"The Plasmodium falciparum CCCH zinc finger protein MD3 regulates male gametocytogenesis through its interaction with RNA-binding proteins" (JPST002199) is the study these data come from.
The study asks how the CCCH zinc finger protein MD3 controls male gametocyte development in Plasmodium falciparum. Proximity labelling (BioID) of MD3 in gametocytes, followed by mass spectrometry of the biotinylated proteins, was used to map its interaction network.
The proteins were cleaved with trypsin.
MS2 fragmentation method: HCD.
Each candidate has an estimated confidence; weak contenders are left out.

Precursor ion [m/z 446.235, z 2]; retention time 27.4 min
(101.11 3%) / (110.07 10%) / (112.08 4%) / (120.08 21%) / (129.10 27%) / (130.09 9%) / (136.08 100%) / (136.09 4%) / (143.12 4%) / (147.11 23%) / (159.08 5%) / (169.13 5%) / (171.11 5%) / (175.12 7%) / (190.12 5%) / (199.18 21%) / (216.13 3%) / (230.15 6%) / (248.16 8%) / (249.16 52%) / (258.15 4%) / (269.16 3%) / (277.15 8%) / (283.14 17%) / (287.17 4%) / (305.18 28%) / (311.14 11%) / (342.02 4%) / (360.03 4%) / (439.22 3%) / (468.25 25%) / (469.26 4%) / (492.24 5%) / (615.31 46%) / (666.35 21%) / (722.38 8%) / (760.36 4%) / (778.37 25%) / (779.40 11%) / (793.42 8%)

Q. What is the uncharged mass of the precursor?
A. In daltons, 890.455, from (m/z − 1.00728) × 2.

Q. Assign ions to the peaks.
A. 147.11: y1+; 248.16: y2+; 305.18: y3+; 468.25: y4+; 615.31: y5+; 778.37: y6+; 277.15: b2+; 129.10: y1-H2O+; 130.09: y1-NH3+; 230.15: y2-H2O+; 287.17: y3-H2O+; 760.36: y6-H2O+; 249.16: a2+; 159.08: internal GT; 283.14: internal YF-CO; 311.14: internal YF; 101.11: immonium K; 120.08: immonium F; 136.08: immonium Y

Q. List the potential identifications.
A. LYFYGTK
ID confidence: 99%

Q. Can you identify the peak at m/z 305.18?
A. The ion y3+ accounts for m/z 305.18: the last 3 residues (GTK), charge 1+.